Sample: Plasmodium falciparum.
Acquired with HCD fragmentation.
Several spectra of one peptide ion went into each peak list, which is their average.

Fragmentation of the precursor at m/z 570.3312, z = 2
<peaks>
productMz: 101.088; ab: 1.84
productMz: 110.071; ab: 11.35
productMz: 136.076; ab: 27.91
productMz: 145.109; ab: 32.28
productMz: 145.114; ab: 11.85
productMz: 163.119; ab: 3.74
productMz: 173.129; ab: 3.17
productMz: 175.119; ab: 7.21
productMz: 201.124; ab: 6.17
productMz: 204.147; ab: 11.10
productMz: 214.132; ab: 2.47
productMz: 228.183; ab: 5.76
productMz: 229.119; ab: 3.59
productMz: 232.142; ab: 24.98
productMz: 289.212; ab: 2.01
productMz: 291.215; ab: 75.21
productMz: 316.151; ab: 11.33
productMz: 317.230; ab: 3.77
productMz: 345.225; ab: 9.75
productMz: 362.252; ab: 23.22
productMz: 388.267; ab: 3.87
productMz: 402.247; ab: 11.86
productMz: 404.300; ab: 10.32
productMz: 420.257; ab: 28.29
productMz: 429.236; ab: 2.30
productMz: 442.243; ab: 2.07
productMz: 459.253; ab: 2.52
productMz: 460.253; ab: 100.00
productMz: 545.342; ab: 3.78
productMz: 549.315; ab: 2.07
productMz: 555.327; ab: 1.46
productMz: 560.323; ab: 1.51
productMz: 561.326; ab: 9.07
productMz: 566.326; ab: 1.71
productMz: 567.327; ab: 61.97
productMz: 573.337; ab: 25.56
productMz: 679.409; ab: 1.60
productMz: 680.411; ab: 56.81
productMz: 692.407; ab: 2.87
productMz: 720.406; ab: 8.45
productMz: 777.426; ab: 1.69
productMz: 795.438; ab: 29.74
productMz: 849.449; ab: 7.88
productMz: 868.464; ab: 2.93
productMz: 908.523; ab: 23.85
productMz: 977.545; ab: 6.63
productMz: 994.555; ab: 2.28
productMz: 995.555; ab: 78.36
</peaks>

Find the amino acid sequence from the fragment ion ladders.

The 2+ precursor at m/z 570.3312 corresponds to a neutral mass of 1138.648 Da.

Starting from water plus a proton (19.018), the y series reads from the C-terminus:
y1 291.215: +272.197 = K(+144.10)
y2 420.257: +129.042 = E
y3 567.327: +147.070 = F
y4 680.411: +113.084 = L/I
y5 795.438: +115.027 = D
y6 908.523: +113.085 = L/I
Beyond the last y ion, up to the whole peptide (MH+): 231.13 = S with the terminal +144.10

b series from the N-terminal end, starting value H+ (1.007):
b1 232.142: +231.135 = S with the terminal +144.10
b2 345.225: +113.083 = L/I
b3 460.253: +115.028 = D
b4 573.337: +113.084 = L/I
b5 720.406: +147.069 = F
b6 849.449: +129.043 = E
From the last b ion to the whole peptide (MH+, less water): 272.20 = K(+144.10)

[iTRAQ4plex]-SLDIFEK[iTRAQ4plex] is the matched peptide, and its calculated mass is 1138.648 Da. Caveat: nothing in these steps tells L from I.

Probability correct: 0.99
Fragment assignments: 145.109 -> intact tag; 201.124 -> internal LD-28; 204.147 -> a1; 229.119 -> internal LD; 232.142 -> b1; 291.215 -> y1; 317.230 -> a2; 345.225 -> b2; 402.247 -> y2-18; 420.257 -> y2; 442.243 -> b3-18; 460.253 -> b3; 545.342 -> a4; 549.315 -> y3-18; 555.327 -> b4-18; 561.326 -> parent-18(2+); 567.327 -> y3; 573.337 -> b4; 680.411 -> y4; 692.407 -> a5; 720.406 -> b5; 777.426 -> y5-18; 795.438 -> y5; 849.449 -> b6; 908.523 -> y6